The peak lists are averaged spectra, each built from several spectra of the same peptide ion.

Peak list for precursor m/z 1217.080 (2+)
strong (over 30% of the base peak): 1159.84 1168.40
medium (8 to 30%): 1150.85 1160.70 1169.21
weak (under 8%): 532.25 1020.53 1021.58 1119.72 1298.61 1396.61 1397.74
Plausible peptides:
- QNHITITNDKGRLS(ph)QDEIDR (0.50)
Marked peaks: y4 = 532.25; b9-NH3 = 1020.53; b9-NH3 iso1 = 1021.58; precursor-H3PO4++ = 1168.40; y11-H3PO4 = 1298.61; y11 = 1396.61; y11 iso1 = 1397.74

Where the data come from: Biological source: Plasmodium falciparum. For these spectra the fragmentation method was CID. MS2 resolution: low (0.5 m/z tolerance).